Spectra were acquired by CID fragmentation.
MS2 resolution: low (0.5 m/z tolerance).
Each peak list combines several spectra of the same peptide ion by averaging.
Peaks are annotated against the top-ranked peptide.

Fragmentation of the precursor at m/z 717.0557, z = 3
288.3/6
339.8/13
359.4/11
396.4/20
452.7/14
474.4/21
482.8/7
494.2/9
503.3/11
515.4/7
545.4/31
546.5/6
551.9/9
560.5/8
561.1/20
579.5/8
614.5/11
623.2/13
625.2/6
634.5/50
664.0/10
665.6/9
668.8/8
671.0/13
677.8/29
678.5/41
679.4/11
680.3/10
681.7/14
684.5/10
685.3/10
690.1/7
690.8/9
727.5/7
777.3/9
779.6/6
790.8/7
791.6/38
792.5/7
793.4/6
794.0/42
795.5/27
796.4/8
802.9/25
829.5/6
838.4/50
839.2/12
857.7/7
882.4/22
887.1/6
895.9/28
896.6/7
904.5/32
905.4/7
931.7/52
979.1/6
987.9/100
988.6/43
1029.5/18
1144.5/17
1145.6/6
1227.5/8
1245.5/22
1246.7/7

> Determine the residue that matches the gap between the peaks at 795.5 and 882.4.
The match is serine (S): gap 86.9, residue mass 87.0.

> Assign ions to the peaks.
288.3 = y2 +LR; 359.4 = y3 +A; 474.4 = y4 +D; 545.4 = y5 +A; 795.5 = y7 +SY; 882.4 = y8 +S; 1029.5 = y9 +M[+15.9949]; 515.4 = y9++; 1144.5 = y10 +D; 1245.5 = y11 +T; 623.2 = y11++; 579.5 = b3 +[+229.1629]-HVL; 678.5 = b4 +V; 339.8 = b4++; 791.6 = b5 +I; 396.4 = b5++; 904.5 = b6 +L; 503.3 = b7++ +T; 561.1 = b8++ +D; 634.5 = b9++ +M[+15.9949]; 677.8 = b10++ +S; 802.9 = b12++ +SY; 838.4 = b13++ +A; 895.9 = b14++ +D; 931.7 = b15++ +A; 987.9 = b16++ +L; 1227.5 = y11-H2O; 614.5 = y11-H2O++; 671.0 = y12-H2O++; 727.5 = y13-H2O++; 551.9 = b8-H2O++; 794.0 = b12-H2O++; 829.5 = b13-H2O++; 887.1 = b14-H2O++; 979.1 = b16-H2O++; 546.5 = y5 M+1; 679.4 = b4 M+1; 792.5 = b5 M+1; 796.4 = y7 M+1; 905.4 = b6 M+1; 1145.6 = y10 M+1

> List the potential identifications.
[+229.1629]-HVLVILTDM[+15.9949]SSYADALR
Chance of being right: 99%
Alternative assignments: none

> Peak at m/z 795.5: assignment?
The peak at m/z 795.5 is the ion y7, which here means the last 7 residues (SYADALR), charge 1+.

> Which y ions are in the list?
y2, y3, y4, y5, y7, y8, y9, y10 and y11.